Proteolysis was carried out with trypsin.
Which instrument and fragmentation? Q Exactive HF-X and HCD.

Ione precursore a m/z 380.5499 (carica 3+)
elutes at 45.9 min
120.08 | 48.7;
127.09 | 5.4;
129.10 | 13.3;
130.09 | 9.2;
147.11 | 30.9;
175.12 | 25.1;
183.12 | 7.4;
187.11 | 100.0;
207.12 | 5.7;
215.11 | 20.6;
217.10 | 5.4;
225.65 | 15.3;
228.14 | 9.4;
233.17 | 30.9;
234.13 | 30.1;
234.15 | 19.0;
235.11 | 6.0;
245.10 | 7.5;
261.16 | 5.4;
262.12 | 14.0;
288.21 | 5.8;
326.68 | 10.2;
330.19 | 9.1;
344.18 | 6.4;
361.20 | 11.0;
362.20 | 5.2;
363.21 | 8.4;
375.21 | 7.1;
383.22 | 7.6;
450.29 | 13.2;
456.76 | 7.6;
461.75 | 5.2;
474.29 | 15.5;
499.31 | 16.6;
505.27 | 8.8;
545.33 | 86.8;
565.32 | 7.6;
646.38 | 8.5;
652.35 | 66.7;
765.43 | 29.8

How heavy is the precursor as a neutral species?
The neutral mass is 1138.628 Da, from (m/z − 1.00728) × 3.

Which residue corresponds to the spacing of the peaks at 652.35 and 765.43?
Observed difference: 113.08. Matching residue: leucine or isoleucine (L/I). Residue mass: 113.08.

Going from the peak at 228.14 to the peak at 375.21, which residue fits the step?
Measured gap 147.07 versus residue mass 147.07: a match to phenylalanine (F).

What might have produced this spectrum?
INFISDFKR
Est. probability: 0.99

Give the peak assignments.
120.08 F immonium; 175.12 y1; 225.65 y3++; 228.14 b2; 326.68 y5++; 375.21 b3; 383.22 y6++; 450.29 y3; 456.76 y7++; 505.27 y8-NH3++; 565.32 y4; 652.35 y5; 765.43 y6

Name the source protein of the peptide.
LacI family DNA-binding transcriptional regulator (C122C_1314, A0A9Q3XST2, Leuconostoc gasicomitatum), residues 209 to 217.

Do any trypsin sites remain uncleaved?
n = 1; after K8.

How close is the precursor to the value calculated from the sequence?
The calculated m/z comes out at 380.5451, for an error of +12.6 ppm.

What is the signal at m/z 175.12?
The peak at m/z 175.12 is y1: the last residue (R), charge 1+.